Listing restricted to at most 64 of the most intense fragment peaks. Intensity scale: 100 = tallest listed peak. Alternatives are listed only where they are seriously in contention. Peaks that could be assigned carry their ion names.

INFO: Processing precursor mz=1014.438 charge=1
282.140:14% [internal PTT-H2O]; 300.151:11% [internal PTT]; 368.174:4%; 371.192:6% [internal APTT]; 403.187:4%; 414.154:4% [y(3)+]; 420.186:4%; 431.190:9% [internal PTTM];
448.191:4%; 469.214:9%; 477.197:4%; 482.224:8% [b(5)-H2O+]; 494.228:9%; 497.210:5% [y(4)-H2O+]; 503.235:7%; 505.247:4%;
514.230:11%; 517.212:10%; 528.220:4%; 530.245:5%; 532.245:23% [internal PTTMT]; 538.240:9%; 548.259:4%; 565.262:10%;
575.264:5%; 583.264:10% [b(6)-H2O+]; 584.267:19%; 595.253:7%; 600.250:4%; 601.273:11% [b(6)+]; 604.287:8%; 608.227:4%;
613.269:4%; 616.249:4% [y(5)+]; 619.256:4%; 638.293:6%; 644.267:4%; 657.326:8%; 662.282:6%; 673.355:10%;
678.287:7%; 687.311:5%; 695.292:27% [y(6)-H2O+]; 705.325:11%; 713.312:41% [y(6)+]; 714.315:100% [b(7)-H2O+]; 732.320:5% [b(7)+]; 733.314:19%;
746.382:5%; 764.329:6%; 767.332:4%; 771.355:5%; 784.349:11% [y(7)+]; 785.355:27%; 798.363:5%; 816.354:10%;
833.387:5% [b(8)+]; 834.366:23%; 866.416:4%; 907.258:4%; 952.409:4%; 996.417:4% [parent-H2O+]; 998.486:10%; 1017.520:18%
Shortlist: {"TEAPTTMTY": "99%"}
Modified residues: none
Calculated mass: 1013.4376 Da
Backbone bonds with an ion: 6 of 8
Source protein: V-set and immunoglobulin domain-containing protein 4 (VSIG4, Q9Y279)
Position in protein: 241-249
Measured neutral mass: 1013.431 Da

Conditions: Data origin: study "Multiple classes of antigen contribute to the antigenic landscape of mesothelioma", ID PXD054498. Source species: Homo sapiens. Undigested sample; no protease applied. The instrument used was Bruker Daltonics timsTOF series.